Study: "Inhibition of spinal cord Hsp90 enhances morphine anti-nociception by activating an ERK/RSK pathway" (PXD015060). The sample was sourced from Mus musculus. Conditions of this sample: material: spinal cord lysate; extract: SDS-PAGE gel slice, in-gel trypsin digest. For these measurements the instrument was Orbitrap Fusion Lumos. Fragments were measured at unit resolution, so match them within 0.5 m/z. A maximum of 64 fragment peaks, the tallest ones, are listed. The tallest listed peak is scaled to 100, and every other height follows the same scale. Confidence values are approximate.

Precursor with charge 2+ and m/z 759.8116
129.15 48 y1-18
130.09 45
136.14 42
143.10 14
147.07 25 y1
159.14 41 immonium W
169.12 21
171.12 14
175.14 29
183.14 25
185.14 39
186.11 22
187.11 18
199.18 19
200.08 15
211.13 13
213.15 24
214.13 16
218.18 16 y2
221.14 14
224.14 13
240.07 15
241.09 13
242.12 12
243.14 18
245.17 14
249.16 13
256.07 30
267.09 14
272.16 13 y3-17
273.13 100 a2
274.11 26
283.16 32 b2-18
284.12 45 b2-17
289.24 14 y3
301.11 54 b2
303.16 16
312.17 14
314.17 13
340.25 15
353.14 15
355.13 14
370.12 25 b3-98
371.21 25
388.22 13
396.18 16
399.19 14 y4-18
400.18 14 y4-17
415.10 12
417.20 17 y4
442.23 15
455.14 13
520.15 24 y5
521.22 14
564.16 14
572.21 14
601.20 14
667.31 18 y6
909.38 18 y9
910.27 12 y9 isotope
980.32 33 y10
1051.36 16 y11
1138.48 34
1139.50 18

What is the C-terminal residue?
Lysine, i.e. K.

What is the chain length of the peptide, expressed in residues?
14 residues long.

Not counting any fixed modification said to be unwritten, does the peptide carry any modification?
Yes, specifically phosphorylation on S3.

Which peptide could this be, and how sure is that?
NWS(ph)AAGNAFCQAAK [99%]

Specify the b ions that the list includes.
b2.

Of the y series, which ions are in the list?
y1, y2, y3, y4, y5, y6, y9, y10 and y11.

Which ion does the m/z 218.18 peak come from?
The peak at m/z 218.18 is the ion y2, which here means the last 2 residues (AK), charge 1+.